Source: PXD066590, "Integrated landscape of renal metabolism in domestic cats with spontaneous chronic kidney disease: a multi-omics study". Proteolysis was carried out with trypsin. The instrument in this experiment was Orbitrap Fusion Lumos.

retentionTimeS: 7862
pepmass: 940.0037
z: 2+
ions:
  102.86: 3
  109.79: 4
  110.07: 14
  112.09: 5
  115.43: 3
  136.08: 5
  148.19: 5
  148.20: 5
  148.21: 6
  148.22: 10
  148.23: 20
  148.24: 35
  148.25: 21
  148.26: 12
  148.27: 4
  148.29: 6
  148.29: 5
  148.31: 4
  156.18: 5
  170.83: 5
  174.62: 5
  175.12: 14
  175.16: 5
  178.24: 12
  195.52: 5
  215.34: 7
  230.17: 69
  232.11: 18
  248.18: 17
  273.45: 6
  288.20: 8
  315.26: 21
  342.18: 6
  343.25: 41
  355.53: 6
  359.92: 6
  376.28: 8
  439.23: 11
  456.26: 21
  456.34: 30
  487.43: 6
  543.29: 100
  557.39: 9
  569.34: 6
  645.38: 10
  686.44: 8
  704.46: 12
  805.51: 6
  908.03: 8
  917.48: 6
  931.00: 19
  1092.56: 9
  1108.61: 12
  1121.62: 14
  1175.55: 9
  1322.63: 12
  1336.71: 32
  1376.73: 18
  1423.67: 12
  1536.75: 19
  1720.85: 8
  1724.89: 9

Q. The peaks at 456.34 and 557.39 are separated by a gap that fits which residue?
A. Measured gap 101.05 versus residue mass 101.05: a match to threonine (T).

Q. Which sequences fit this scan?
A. [TMT6plex]-LLTFTSSELDSPPSR (confidence 0.99)

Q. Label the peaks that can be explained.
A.
* 175.12 = y1
* 456.26 = y4
* 543.29 = y5
* 1175.55 = y11
* 1322.63 = y12
* 1423.67 = y13
* 1536.75 = y14
* 343.25 = b1
* 456.34 = b2
* 557.39 = b3
* 704.46 = b4
* 1108.61 = b8
* 1336.71 = b10
* 342.18 = y3-17
* 439.23 = y4-17
* 686.44 = b4-18
* 315.26 = a1
* 931.00 = precursor-18^2
* 112.09 = imm. R-17
* 230.17 = whole tag

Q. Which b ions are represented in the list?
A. b1, b2, b3, b4, b8 and b10.

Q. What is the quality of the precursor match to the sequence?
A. Error -0.5 ppm vs. calculated m/z 940.0042.

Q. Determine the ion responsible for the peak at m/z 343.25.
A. The peak at m/z 343.25 is the ion b1, which here means the first residue (L), charge 1+.

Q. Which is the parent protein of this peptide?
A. Transmembrane protein 192 (TMEM192, A0ABI7X4A6), residues 256 to 270.